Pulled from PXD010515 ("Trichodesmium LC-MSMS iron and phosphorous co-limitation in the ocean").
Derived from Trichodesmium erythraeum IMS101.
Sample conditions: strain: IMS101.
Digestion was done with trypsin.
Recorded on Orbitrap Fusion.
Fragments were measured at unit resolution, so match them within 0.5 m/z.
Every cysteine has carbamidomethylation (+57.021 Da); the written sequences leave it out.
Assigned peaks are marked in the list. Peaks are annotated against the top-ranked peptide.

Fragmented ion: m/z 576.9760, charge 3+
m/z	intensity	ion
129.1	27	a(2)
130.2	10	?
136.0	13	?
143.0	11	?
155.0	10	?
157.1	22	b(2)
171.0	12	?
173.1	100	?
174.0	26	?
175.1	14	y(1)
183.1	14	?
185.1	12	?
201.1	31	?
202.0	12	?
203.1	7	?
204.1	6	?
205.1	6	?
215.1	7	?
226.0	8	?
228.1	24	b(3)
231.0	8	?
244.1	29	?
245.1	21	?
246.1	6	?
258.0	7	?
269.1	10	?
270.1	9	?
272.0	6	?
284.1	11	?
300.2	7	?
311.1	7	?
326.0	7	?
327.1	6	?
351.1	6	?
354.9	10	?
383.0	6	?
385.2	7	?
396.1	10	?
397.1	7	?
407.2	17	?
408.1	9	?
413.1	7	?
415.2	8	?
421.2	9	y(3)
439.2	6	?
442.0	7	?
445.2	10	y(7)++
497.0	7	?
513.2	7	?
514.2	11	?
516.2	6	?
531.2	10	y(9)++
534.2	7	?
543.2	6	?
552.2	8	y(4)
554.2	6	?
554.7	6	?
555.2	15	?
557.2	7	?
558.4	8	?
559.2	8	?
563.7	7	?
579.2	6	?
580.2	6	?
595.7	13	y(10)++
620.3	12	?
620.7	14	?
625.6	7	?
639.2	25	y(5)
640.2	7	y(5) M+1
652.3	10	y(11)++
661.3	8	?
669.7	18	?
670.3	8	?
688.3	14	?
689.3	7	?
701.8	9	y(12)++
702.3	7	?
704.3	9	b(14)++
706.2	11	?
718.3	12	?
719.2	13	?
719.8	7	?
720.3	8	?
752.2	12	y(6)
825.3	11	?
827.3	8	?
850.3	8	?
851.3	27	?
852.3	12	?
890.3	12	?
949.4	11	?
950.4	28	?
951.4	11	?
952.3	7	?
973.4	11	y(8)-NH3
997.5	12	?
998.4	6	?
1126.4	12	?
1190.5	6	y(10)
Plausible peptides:
  GVAVVIEATHISMVM(+15.99)R - 0.80
  GVAVVIEATHISM(+15.99)VMR - 0.15
The fragments leave the site open.
Neutral mass: 1727.906 Da